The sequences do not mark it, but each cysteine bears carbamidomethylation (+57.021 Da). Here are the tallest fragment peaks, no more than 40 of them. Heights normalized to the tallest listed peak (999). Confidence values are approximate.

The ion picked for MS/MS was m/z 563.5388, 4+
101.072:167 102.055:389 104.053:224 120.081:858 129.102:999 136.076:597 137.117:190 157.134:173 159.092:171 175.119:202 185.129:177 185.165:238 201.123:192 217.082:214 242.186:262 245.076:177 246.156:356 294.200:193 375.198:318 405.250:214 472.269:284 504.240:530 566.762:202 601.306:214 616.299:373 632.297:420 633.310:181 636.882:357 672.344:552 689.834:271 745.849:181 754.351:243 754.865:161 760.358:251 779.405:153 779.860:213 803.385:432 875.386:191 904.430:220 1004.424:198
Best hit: LKYPLEEFVKEN(deam)QQEEAR
Confidence: fairly confident, 95%
Modifications: deamidation on N12 | Chemical formula: C100H155N25O34 | Error: +4.1 ppm | Bonds covered: 14 of 17 | Residues the ladder does not order: L1-K2, P4-E6
Fragment ions: y1 at 175.119; y2 at 246.156; y3 at 375.198; y4 at 504.240; y5 at 632.297; y6 at 760.358; y7 at 875.386; y8 at 1004.424; y9(2+) at 566.762; y10(2+) at 616.299; y11(2+) at 689.834; y12(2+) at 754.351; b2 at 242.186; b3 at 405.250; y12-17(2+) at 745.849; EN(deam)-28 internal at 217.082; EN(deam) internal at 245.076; immonium Q at 101.072; immonium E at 102.055; immonium F at 120.081; immonium Y at 136.076

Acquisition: This one is from Homo sapiens. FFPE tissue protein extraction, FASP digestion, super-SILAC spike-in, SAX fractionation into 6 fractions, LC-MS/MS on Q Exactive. Conditions of this sample: material: FFPE prostate tissue; extract: whole cell protein extract; method: super-SILAC spike-in, SAX fractionation, Q Exactive. Proteins were digested with trypsin. Fragment ions were generated by HCD.